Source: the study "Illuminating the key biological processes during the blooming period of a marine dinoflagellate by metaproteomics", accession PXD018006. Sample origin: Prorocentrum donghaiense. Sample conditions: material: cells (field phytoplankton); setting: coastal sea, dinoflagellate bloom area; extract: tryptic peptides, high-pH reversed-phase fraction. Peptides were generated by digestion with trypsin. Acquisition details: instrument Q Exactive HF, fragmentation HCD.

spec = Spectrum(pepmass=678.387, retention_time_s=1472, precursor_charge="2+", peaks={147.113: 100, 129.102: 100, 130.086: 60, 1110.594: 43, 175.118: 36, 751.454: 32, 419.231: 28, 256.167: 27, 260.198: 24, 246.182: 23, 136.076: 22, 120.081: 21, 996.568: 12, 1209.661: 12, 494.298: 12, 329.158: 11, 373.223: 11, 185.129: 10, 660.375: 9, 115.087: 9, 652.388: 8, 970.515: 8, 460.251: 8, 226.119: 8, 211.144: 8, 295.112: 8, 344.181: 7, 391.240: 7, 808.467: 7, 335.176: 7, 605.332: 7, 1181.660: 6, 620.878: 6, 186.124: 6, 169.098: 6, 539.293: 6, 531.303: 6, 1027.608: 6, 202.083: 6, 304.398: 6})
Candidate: N(deam)GRPILVGTSNVK
Probability: 0.99
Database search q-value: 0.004
From protein: SecA family profile domain-containing protein (PCOR1329_LOCUS61387, A0ABN9VXD9)
Position in protein: 177-189
Stretches of unproven order: G2-R3, P4-I5, T9-N11
Matched peaks:
129.10 → y1-H2O
130.09 → y1-NH3
147.11 → y1
202.08 → internal SN
211.14 → internal PI
246.18 → y2
329.16 → b3
344.18 → y7-NH3 2+
539.29 → b5
605.33 → y6
620.88 → y12 2+
652.39 → b6
751.45 → b7
808.47 → b8
1027.61 → y10
1110.59 → b11
1181.66 → a12
1209.66 → b12